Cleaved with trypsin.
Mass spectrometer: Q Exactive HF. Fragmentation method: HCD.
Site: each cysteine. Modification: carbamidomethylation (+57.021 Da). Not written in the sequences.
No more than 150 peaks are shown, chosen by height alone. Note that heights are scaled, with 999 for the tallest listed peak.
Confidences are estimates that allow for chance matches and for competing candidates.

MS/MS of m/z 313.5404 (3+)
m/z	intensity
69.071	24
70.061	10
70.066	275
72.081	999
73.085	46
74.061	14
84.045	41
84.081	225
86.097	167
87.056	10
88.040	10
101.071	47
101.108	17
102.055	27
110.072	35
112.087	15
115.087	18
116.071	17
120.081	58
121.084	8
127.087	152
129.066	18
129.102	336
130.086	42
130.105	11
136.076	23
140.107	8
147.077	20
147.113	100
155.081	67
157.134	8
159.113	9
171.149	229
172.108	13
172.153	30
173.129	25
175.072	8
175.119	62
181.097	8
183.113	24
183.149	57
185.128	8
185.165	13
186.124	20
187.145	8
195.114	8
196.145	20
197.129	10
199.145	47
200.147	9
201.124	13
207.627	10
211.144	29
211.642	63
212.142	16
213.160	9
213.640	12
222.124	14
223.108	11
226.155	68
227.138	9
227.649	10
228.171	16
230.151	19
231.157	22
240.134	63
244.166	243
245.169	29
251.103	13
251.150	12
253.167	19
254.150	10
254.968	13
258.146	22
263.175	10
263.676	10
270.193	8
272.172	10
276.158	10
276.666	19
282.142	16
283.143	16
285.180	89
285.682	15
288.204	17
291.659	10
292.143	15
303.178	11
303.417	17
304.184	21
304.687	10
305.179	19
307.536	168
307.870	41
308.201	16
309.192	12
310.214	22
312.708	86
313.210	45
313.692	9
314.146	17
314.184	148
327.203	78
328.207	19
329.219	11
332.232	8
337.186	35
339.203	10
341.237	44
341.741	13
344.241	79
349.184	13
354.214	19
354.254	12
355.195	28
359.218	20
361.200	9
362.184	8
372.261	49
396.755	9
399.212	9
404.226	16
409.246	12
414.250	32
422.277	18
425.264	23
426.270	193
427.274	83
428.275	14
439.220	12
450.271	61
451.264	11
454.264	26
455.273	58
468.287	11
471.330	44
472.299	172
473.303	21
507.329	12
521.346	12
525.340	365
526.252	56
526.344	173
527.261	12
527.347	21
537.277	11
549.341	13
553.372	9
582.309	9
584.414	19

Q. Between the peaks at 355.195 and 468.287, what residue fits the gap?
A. The gap equals 113.092 and corresponds to leucine or isoleucine (L/I), which has a residue mass of 113.084.

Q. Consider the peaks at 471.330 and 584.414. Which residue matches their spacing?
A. The step is 113.084; leucine or isoleucine (L/I) has residue mass 113.084 and matches it.

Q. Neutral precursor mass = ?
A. (m/z − 1.00728) × 3 = 937.599 Da.

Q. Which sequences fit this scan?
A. EKPIVKPK
Match confidence: secure
Other possibilities: none

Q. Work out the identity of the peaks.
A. 72.081: immonium V; 129.102: y1-H2O; 70.066: immonium P; 244.166: y2; 84.081: immonium K-NH3; 307.536: prec-H2O+++; 86.097: immonium L/I; 147.113: y1; 327.203: a3; 226.155: y2-H2O; 240.134: b2-H2O; 450.271: b4-H2O; 183.149: int(PI-CO); 372.261: y3; 73.085: immonium V isotope; 341.237: y6++; 471.330: y4; 130.086: y1-NH3; 84.045: immonium E-H2O; 307.870: prec-H2O+++ isotope; 337.186: b3-H2O; 211.144: int(PI); 245.169: y2 isotope; 355.195: b3; 102.055: a1; 310.214: int(PIV); 258.146: b2; 230.151: a2; 328.207: a3 isotope; 584.414: y5; 101.108: immonium K; 228.171: int(VK); 308.201: prec-H2O+++ 2nd isotope; 74.061: y1++; 341.741: y6++ isotope; 549.341: b5-H2O; 185.165: int(IV-CO); 130.105: y1-H2O isotope; 468.287: b4; 396.755: b7++; 227.138: y2-NH3; 213.160: int(IV)

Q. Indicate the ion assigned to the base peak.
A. The signal at m/z 72.081 is annotated immonium V: the immonium ion of valine.

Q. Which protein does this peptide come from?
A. KRR1 small subunit processome component homolog (KRR1, Q13601), residues 326 to 333.